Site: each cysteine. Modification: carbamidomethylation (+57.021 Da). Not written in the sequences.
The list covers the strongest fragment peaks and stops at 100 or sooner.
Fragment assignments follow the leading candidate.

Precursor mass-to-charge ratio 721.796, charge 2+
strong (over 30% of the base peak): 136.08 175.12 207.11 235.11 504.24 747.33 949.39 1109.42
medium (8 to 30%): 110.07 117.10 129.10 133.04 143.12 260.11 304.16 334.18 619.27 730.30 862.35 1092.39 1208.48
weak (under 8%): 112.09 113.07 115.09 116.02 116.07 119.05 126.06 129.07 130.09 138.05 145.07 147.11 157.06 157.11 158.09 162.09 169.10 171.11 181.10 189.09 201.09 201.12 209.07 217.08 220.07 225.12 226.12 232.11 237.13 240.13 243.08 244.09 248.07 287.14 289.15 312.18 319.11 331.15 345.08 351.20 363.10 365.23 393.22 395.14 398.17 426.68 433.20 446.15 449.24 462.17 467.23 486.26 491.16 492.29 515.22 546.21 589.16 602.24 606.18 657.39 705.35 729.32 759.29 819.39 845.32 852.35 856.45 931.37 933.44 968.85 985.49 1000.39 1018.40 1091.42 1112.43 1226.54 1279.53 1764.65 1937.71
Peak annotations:
175.12,y1 +R
304.16,y2 +E
433.20,y3 +E
504.24,y4 +A
619.27,y5 +D
747.33,y6 +Q
862.35,y7 +D
949.39,y8 +S
1109.42,y9 +C
1208.48,y10 +V
1279.53,y11 +A
235.11,b2 +YA
334.18,b3 +V
157.11,y1-H2O
158.09,y1-NH3
287.14,y2-NH3
602.24,y5-NH3
729.32,y6-H2O
730.30,y6-NH3
845.32,y7-NH3
931.37,y8-H2O
1092.39,y9-NH3
546.21,y9-H2O(2+)
207.11,a2
143.12,internal-AV-CO
171.11,internal-AV
201.09,internal-AE
220.07,internal-CS-CO
232.11,internal-VC-CO
244.09,internal-DQ
248.07,internal-CS
260.11,internal-VC
345.08,internal-CSD-H2O
363.10,internal-CSD
446.15,internal-SDQD
462.17,internal-VCSD
491.16,internal-CSDQ
112.09,Imm-R-NH3
133.04,Imm-C(cam)
136.08,Imm-Y
Best match: YAVCSDQDAEER - 0.99
Modified residues: only the fixed ones | Calculated mass: 1441.5780 Da | Intensity explained: 81% | Cleavages seen: 11 of 11 | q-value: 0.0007 | Peptide ends: one end was not made by the enzyme | Stretches of unproven order: none

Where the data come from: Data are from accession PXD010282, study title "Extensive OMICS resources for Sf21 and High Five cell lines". Organisms in this study: Spodoptera frugiperda and Trichoplusia ni. Recorded for this sample: strain: Sf21; material: cells; extract: tryptic peptides, high pH reversed-phase prefractionated; method: MaxQuant Andromeda peak list, HCD FTMS. Enzyme used for proteolysis: trypsin. Processing: isotope clusters collapsed and converted to charge 1; other peaks left as measured.